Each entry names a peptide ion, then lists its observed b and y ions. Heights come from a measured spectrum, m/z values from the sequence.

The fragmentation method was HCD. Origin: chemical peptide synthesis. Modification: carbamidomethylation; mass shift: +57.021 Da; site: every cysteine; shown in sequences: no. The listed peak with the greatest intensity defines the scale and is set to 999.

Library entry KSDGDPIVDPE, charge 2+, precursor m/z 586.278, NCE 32
245.113 (999) [y2]
927.442 (250) [b9]
503.210 (210) [b5]
360.140 (200) [y3]
812.415 (120) [b8]
713.346 (110) [b7]
148.060 (40) [y1]
600.262 (30) [b6]
331.161 (20) [b3]

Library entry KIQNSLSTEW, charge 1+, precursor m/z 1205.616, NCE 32
684.404 (999) [b6]
1001.526 (969) [b9]
771.436 (609) [b7]
872.484 (509) [b8]
370.245 (430) [b3]
571.320 (340) [b5]

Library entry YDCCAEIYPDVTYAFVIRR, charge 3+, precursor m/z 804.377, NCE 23
750.404 (999) [y12++]
871.467 (949) [y14++]
906.986 (889) [y15++]
806.946 (849) [y13++]
987.001 (629) [y16++]
668.872 (370) [y11++]
439.128 (230) [b3]
1067.016 (200) [y17++]
799.239 (170) [b6]
670.196 (130) [b5]
912.323 (120) [b7]
1124.530 (120) [y18++]
599.159 (90) [b4]
562.832 (80) [y9++]
279.098 (70) [b2]
1075.386 (40) [b8]
175.119 (20) [y1]
513.298 (20) [y8++]

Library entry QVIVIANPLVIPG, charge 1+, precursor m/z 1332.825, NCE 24
1160.740 (999) [b11]
1047.656 (709) [b10]
738.451 (320) [b7]
948.588 (180) [b9]
624.408 (120) [b6]
553.371 (110) [b5]
835.504 (110) [b8]
440.287 (70) [b4]
595.381 (70) [y6]

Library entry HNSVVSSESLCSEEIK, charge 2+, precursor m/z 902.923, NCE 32
252.109 (999) [b2]
1268.568 (460) [y11]
1367.636 (340) [y12]
1553.736 (310) [y14]
537.278 (290) [b5]
438.210 (250) [b4]
339.141 (230) [b3]
147.113 (210) [y1]
260.197 (170) [y2]
765.345 (160) [y6]
605.314 (140) [y5]
965.461 (130) [y8]
1181.535 (120) [y10]
1545.649 (120) [b14]
1466.704 (110) [y13]
1094.503 (100) [y9]
878.429 (90) [y7]
927.417 (90) [b9]
518.282 (70) [y4]
624.310 (70) [b6]
1040.501 (70) [b10]
1200.531 (70) [b11]
840.385 (60) [b8]
389.239 (40) [y3]
711.342 (40) [b7]
520.754 (30) [b10++]

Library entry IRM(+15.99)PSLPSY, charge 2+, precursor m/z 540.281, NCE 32
714.397 (999) [b6]
366.166 (599) [y3]
182.081 (260) [y1]
269.113 (190) [y2]
601.313 (130) [b5]
898.482 (120) [b8]
417.228 (50) [b3]
270.192 (30) [b2]
301.160 (30) [b5++]
357.702 (30) [b6++]
406.228 (30) [b7++]
479.250 (20) [y4]

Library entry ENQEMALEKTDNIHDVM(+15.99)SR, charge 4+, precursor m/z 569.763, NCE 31
548.939 (999) [y14+++]
592.619 (701) [y15+++]
730.844 (425) [y12++]
635.633 (414) [y16+++]
525.259 (393) [y13+++]
666.322 (393) [y11++]
623.282 (383) [y5]
602.275 (361) [y10++]
787.386 (266) [y13++]
380.674 (244) [y6++]
760.341 (244) [y6]
508.255 (234) [y4]
822.904 (234) [y14++]
672.300 (223) [b17+++]
494.237 (191) [y8++]
551.751 (181) [y9++]
678.319 (159) [y17+++]
175.119 (149) [y1]
244.093 (138) [b2]
888.424 (96) [y15++]
487.565 (74) [y12+++]
262.151 (53) [y2]
437.216 (53) [y7++]
444.551 (53) [y11+++]